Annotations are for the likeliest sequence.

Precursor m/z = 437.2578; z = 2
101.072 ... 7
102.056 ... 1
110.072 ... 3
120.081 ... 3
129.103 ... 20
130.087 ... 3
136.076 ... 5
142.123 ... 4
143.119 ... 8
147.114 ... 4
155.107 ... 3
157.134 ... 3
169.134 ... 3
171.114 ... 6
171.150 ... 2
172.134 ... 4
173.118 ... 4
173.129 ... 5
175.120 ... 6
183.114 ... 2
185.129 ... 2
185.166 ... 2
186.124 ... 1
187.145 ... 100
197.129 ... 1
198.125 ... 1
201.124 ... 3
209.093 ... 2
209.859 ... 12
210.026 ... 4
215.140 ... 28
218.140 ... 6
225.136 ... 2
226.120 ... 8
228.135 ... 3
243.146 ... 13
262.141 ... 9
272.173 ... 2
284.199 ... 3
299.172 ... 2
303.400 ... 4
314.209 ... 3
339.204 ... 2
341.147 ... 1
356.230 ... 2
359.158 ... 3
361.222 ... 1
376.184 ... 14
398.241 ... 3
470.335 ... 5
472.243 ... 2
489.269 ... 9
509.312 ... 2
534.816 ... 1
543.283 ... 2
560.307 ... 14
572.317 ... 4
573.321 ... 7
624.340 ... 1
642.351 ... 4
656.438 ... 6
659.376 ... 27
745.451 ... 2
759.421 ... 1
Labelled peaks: 262.141 -> y2, 376.184 -> y3, 489.269 -> y4, 560.307 -> y5, 659.376 -> y6, 215.140 -> b2, 314.209 -> b3, 359.158 -> y3-NH3, 472.243 -> y4-NH3, 543.283 -> y5-NH3, 642.351 -> y6-NH3, 197.129 -> b2-H2O, 187.145 -> a2, 143.119 -> internal VA-CO, 157.134 -> internal AI-CO, 171.114 -> internal VA, 185.129 -> internal AI, 228.135 -> internal IN, 243.146 -> internal NK, 284.199 -> internal IVA, 299.172 -> internal AIN, 356.230 -> internal INK, 398.241 -> internal VAIN
Best candidate: TIVAINKD (very strong, 99%)
PTMs: none
Calculated monoisotopic mass: 872.4967 Da
Intensity explained: 62%
Protein match: LD07532p (wal, Q7KLW5)
Residues: 305-312
Measured neutral mass: 872.501 Da
Termini: one end was not made by the enzyme
Order not fixed by the main ion series: T1-I2, K7-D8

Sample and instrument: The sample material stems from Drosophila melanogaster. enzyme=trypsin. Precursors were fragmented using HCD.